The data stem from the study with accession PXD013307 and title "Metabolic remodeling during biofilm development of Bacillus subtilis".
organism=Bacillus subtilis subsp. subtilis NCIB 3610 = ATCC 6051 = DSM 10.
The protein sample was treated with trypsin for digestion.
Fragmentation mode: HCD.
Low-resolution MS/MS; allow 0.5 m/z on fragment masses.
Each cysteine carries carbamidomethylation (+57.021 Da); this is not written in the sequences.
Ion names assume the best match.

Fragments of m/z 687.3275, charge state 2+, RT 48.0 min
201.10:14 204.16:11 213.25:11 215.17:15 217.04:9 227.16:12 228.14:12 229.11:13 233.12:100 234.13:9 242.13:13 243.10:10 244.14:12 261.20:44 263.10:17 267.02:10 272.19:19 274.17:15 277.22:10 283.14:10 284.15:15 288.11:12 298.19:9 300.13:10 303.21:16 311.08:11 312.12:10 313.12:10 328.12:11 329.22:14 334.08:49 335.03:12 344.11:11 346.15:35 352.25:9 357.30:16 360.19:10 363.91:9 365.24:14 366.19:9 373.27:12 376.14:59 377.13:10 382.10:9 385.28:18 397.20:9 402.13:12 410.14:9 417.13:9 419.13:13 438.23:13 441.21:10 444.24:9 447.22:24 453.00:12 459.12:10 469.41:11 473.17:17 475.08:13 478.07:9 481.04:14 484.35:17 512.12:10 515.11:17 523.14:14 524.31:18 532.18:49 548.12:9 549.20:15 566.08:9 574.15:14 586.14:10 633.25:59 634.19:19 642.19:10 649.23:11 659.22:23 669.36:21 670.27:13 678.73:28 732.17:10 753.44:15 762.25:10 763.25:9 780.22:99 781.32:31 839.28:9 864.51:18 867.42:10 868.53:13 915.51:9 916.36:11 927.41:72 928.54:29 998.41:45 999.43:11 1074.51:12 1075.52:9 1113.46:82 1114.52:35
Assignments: y3 = 346.15, y5 = 532.18, y6 = 633.25, y7 = 780.22, y8 = 927.41, y9 = 998.41, y10 = 1113.46, b2 = 261.20, b3 = 376.14, b4 = 447.22, y3-H2O = 328.12, a2 = 233.12, b3 isotope = 377.13, y6 isotope = 634.19, y7 isotope = 781.32, y8 isotope = 928.54, y9 isotope = 999.43, y10 isotope = 1114.52
ID: IFDAFFTGENGR (0.99)
Formula: C63H88N16O19
Calculated mass: 1372.6412 Da
Mass error: -0.5 ppm
Bond coverage: 7 of 11
Protein: Sensor histidine kinase YvcQ (yvcQ, O06979)
Protein's organism: Bacillus subtilis
Precursor neutral mass: 1372.640 Da